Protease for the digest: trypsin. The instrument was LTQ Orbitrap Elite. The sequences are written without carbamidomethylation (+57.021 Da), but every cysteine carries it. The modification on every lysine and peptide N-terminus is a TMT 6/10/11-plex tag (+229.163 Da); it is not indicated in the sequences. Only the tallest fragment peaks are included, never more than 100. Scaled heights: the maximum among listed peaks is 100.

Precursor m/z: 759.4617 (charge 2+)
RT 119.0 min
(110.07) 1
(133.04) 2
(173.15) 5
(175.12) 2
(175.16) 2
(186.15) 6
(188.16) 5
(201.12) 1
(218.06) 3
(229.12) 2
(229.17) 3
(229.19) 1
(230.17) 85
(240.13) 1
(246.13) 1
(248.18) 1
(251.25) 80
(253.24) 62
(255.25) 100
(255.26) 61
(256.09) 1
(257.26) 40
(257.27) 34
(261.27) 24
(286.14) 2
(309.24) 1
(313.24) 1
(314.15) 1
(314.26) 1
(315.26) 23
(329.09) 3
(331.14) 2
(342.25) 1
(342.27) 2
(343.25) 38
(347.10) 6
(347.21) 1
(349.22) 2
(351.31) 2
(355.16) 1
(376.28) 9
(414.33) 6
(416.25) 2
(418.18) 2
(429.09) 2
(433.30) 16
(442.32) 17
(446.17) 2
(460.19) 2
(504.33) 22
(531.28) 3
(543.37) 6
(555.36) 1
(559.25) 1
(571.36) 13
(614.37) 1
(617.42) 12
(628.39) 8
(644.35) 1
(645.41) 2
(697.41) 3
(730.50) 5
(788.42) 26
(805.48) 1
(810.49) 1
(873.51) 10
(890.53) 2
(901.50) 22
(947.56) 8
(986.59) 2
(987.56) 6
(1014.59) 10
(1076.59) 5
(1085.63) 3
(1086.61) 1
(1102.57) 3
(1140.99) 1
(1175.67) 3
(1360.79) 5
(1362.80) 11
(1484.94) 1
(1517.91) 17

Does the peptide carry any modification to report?
None to report.

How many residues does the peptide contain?
10 amino acid residues.

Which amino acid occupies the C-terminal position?
K = lysine.

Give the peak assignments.
133.04 (imm(C(cam))) | 230.17 (whole tag) | 286.14 (internal VEG) | 315.26 (a1) | 329.09 (internal EGC-H2O) | 331.14 (internal GCL) | 343.25 (b1) | 347.10 (internal EGC) | 376.28 (y1) | 414.33 (a2) | 433.30 (y2) | 442.32 (b2) | 446.17 (internal VEGC) | 460.19 (internal EGCL) | 504.33 (y3) | 543.37 (a3) | 571.36 (b3) | 617.42 (y4) | 628.39 (b4) | 730.50 (y5) | 788.42 (b5) | 873.51 (y6-NH3) | 890.53 (y6) | 901.50 (b6) | 947.56 (y7) | 986.59 (a7) | 1014.59 (b7) | 1076.59 (y8) | 1175.67 (y9) | 1517.91 (prec)

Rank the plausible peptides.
{"LVEGCLIAGK": 0.99}